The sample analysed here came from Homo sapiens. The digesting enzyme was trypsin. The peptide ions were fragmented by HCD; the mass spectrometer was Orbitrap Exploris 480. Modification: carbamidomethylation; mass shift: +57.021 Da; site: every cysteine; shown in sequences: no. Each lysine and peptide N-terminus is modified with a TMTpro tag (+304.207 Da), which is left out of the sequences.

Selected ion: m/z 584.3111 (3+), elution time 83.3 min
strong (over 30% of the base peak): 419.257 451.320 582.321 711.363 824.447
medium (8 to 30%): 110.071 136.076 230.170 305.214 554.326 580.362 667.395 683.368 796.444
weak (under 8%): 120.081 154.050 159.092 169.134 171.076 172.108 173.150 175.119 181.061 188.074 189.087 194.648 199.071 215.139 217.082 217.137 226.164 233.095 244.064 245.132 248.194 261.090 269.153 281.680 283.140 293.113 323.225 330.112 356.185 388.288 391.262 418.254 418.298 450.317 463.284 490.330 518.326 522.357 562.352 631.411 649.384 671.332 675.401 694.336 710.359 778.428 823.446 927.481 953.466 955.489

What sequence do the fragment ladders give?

The precursor at m/z 584.3111 with charge 3+ has a neutral mass of 1749.911 Da.

y ions: C-terminus first, starting mass water plus a proton (19.018):
y1 451.320: +432.302 = K(+304.21)
y2 580.362: +129.042 = E
y3 667.395: +87.033 = S
y4 796.444: +129.049 = E
y5 927.481: +131.037 = M
Gap from the last y ion to MH+: 823.44 = a stretch that the mass alone does not identify

The b ions, taken from the N-terminus, build up from a proton (1.007):
b1 419.257: +418.250 = N with the terminal +304.21
b2 582.321: +163.064 = Y
b3 711.363: +129.042 = E
b4 824.447: +113.084 = L/I
b5 955.489: +131.042 = M

This spectrum was matched to NYELMESEK, which has a computed mass of 1749.910 Da. Caveat: nothing in these steps tells L from I.

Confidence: firm, 99%
Peaks accounted for: 711.363 is b3, 824.447 is b4, 451.320 is y1, 582.321 is b2, 419.257 is b1, 667.395 is y3, 796.444 is y4, 580.362 is y2, 136.076 is Imm-Y, 683.368 is a3, 305.214 is whole tag, 554.326 is a2, 261.090 is ME internal, 199.071 is ES-H2O internal, 189.087 is ES-CO internal, 778.428 is y4-H2O, 562.352 is y2-H2O, 233.095 is ME-CO internal, 955.489 is b5, 217.137 is LM-CO internal, 281.680 is y2-H2O++, 217.082 is ES internal, 927.481 is y5, 245.132 is LM internal, 649.384 is y3-H2O, 391.262 is a1, 293.113 is YE internal, 694.336 is b3-NH3, 226.164 is y1++